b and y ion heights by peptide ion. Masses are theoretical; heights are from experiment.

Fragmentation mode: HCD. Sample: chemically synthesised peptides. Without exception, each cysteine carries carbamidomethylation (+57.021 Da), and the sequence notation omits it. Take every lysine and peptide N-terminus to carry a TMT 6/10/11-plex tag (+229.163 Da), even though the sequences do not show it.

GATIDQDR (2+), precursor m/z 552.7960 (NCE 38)
175.1190|919 = y1, 287.1917|100 = b1, 290.1459|50 = y2, 358.2288|160 = b2, 418.2045|999 = y3
459.2765|350 = b3, 533.2314|70 = y4, 572.3605|280 = b4, 687.3875|939 = b5, 747.3632|80 = y6
815.4460|100 = b6, 930.4730|330 = b7

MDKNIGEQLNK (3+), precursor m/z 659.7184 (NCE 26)
361.2107|90 = b1, 366.2343|50 = y4 2+, 376.2757|230 = y1, 417.2514|150 = b3 2+, 474.2729|340 = b4 2+
476.2376|460 = b2, 490.3187|579 = y2, 530.8149|939 = b5 2+, 559.3256|300 = b6 2+, 603.4027|470 = y3
623.8469|999 = b7 2+, 687.8762|919 = b8 2+, 731.4613|400 = y4, 744.4183|749 = b9 2+, 751.4587|819 = y9 2+
801.4397|280 = b10 2+, 808.9722|260 = y10 2+, 860.5039|100 = y5, 917.5254|539 = y6, 1030.6094|70 = y7
1246.6865|50 = b7

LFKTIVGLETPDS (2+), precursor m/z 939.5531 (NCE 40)
106.0499|10 = y1, 221.0768|130 = y2, 318.1296|819 = y3, 343.2543|300 = b1, 419.1772|130 = y4
490.3227|140 = b2, 580.8940|460 = b6 2+, 609.4047|999 = b7 2+, 665.9468|290 = b8 2+, 730.4681|250 = b9 2+
780.9919|30 = b10 2+, 847.5806|140 = b3, 948.6282|170 = b4, 1061.7123|130 = b5, 1160.7808|80 = b6
1217.8022|110 = b7, 1330.8862|30 = b8, 1459.9288|20 = b9

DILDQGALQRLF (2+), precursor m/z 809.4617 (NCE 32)
166.0863|30 = y1, 279.1703|20 = y2, 345.1971|270 = b1, 435.2714|30 = y3, 458.2812|180 = b2
563.3300|30 = y4, 571.3653|140 = b3, 670.3802|440 = b10 2+, 676.4141|40 = y5, 686.3922|999 = b4
726.9222|280 = b11 2+, 747.4512|30 = y6, 804.4727|140 = y7, 814.4508|120 = b5, 871.4723|110 = b6
932.5312|999 = y8, 942.5094|280 = b7, 1047.5582|170 = y9, 1055.5934|170 = b8, 1160.6422|180 = y10
1183.6520|70 = b9, 1273.7263|210 = y11

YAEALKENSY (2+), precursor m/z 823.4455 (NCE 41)
182.0812|30 = y1, 269.1132|30 = y2, 393.2336|869 = b1, 464.2707|509 = b2, 567.8498|100 = b6 2+
593.3132|999 = b3, 632.3711|50 = b7 2+, 664.3503|769 = b4, 689.3926|60 = b8 2+, 732.9086|10 = b9 2+
777.4344|330 = b5, 869.4566|150 = y5, 982.5406|70 = y6, 1053.5778|70 = y7, 1182.6204|40 = y8
1253.6575|70 = y9

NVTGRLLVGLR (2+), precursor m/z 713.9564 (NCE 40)
175.1190|999 = y1, 288.2030|50 = y2, 344.2131|579 = b1, 345.2245|60 = y3, 379.2296|120 = b5 2+
435.7716|30 = b6 2+, 442.2954|40 = y8 2+, 443.2816|260 = b2, 444.2929|110 = y4, 492.3136|120 = b7 2+
492.8193|50 = y9 2+, 541.8478|50 = b8 2+, 542.3535|60 = y10 2+, 544.3292|190 = b3, 557.3770|130 = y5
570.3585|150 = b9 2+, 601.3507|80 = b4, 626.9006|130 = b10 2+, 670.4610|150 = y6, 757.4518|80 = b5
870.5359|30 = b6, 883.5836|30 = y8, 983.6199|80 = b7, 984.6313|60 = y9, 1082.6884|50 = b8
1083.6997|40 = y10, 1139.7098|120 = b9